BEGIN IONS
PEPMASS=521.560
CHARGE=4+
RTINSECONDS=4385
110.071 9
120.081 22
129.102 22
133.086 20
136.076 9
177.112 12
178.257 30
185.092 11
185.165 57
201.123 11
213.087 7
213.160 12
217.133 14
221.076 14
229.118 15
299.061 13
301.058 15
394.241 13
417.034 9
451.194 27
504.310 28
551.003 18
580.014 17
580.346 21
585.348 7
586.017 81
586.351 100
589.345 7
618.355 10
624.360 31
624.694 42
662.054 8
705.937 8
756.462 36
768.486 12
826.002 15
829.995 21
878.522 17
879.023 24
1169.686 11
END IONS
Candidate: VLDPFTIKPLDRKLILDS
ID confidence: fairly high, 90%
Not ruled out: none
Modifications: none
Monoisotopic mass: 2082.2089 Da
Cleavages seen: 8 of 17
Protein match: Transketolase (TKT, P29401)
Species: Homo sapiens
Order not shown by the fragments: I7-K8, P9-L16, D17-S18
Fragment ions: 586.351 (y15(3+) iso1), 586.017 (y15(3+)), 185.165 (a2), 624.694 (y16(3+) iso1), 756.462 (y13(2+)), 624.360 (y16(3+)), 879.023 (y15(2+) iso1), 120.081 (immonium F), 829.995 (y14(2+)), 878.522 (y15(2+)), 221.076 (y2), 213.160 (b2), 1169.686 (y10), 662.054 (y17(3+)), 705.937 (y12(2+)), 585.348 (y10(2+))

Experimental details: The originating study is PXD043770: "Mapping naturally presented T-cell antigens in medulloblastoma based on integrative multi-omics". Derived from Homo sapiens. Recorded for this sample: material: brain tumor tissue; clinical group: medulloblastoma; extract: HLA class II immunoprecipitation (Tü39 and L243). The analysis was done without digesting the sample with a protease. Measured on Orbitrap Fusion Lumos (HCD).